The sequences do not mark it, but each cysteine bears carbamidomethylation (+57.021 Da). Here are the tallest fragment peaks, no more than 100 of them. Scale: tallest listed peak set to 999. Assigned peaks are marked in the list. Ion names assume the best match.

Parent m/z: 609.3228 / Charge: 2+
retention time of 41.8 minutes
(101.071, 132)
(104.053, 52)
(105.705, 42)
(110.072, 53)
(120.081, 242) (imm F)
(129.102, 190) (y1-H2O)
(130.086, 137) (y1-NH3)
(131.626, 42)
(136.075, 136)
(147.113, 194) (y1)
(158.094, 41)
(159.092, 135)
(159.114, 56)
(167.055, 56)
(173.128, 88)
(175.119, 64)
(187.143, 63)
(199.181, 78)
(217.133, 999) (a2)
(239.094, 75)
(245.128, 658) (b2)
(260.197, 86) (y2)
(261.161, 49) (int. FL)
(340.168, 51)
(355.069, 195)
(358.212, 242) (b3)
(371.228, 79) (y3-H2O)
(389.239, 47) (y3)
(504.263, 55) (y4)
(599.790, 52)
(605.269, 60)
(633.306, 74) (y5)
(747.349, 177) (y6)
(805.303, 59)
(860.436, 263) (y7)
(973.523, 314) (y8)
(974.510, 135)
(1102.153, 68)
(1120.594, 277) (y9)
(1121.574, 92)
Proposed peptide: PFLINEDELK
Reliability: near certain, 99%
Precursor mass error: -2.4 ppm | Share of listed intensity explained: 69% | Backbone bonds with an ion: 9 of 9 | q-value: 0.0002 | Neutral mass: 1216.631 Da | Residues the ladder does not order: none

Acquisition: enzyme=trypsin. Fragmentation by HCD; spectra measured on Q Exactive HF.